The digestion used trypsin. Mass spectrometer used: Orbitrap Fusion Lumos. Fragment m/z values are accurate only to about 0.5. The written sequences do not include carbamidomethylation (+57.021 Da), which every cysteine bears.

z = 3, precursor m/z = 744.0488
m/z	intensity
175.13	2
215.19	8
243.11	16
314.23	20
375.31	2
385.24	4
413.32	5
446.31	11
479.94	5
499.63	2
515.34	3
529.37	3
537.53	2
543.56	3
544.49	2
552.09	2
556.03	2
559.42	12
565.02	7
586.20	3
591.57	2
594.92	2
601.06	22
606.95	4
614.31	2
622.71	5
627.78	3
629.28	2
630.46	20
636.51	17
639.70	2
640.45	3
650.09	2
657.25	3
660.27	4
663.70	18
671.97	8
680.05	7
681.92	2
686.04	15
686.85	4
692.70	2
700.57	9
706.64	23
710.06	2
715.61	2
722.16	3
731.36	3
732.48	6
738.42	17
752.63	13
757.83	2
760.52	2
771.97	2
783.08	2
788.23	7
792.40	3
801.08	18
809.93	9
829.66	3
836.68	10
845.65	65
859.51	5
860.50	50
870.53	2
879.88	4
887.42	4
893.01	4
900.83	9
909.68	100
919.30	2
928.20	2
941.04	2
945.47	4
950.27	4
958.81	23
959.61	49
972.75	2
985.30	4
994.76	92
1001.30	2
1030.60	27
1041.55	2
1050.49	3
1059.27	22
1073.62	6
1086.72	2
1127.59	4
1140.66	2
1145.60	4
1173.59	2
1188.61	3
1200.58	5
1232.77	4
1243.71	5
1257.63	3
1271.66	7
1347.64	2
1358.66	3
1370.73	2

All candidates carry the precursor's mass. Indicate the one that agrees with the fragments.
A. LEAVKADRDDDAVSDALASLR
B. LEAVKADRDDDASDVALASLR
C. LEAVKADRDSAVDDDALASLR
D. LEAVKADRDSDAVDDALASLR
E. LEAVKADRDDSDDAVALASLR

Candidate D: LEAVKADRDSDAVDDALASLR. Matched ions (b and y): 24 for A, 24 for B, 28 for C, 35 for D and 27 for E.

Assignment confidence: confident
Explained peaks: {"y1": 175.13, "a2": 215.19, "b2": 243.11, "b3": 314.23, "y3": 375.31, "b4": 413.32, "y4": 446.31, "y5": 559.42, "b11 2+": 601.06, "y6": 630.46, "b12 2+": 636.51, "y19 3+": 663.70, "b13 2+": 686.04, "y20 3+": 706.64, "parent-H2O 3+": 738.42, "y14 2+": 752.63, "b15 2+ or y15-H2O 2+": 801.08, "y15 2+": 809.93, "b16 2+ or y16-H2O 2+": 836.68, "y16 2+": 845.65, "y8": 860.50, "b17 2+": 893.01, "y17 2+": 909.68, "y18 2+": 958.81, "y9": 959.61, "y19 2+": 994.76, "y10": 1030.60, "y20 2+": 1059.27, "y11-H2O": 1127.59, "y11": 1145.60, "b11": 1200.58, "y12": 1232.77, "b12": 1271.66, "y13": 1347.64, "b13": 1370.73}